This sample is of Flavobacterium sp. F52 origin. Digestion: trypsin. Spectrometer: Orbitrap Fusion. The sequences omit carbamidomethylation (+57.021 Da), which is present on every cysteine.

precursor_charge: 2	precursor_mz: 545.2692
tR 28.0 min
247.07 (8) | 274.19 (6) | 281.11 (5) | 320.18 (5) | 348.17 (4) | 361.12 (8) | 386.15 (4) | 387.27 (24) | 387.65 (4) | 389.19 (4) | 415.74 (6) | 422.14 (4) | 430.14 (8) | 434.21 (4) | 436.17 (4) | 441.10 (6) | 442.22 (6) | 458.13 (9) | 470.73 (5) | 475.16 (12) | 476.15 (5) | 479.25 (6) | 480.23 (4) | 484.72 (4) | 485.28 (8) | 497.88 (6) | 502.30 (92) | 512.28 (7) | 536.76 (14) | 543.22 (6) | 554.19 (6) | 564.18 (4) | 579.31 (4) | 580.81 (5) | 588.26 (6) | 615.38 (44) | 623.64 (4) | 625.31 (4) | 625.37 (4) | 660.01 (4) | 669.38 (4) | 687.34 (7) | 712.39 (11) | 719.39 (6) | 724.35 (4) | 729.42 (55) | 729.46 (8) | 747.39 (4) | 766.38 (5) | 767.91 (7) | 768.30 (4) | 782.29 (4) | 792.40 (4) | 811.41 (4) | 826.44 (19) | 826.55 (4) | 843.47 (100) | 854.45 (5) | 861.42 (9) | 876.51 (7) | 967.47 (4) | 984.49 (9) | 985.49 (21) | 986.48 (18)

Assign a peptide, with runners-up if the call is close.
DMNNIDLVR
ID confidence: almost certain, 99%

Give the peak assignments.
247.07: b2 | 274.19: y2 | 361.12: b3 | 387.27: y3 | 458.13: b4-NH3 | 475.16: b4 | 479.25: y8-NH3^2 | 502.30: y4 | 536.76: p-NH3^2 | 615.38: y5 | 712.39: y6-NH3 | 729.42: y6 | 826.44: y7-NH3 | 843.47: y7

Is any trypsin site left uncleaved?
Missed sites: 0.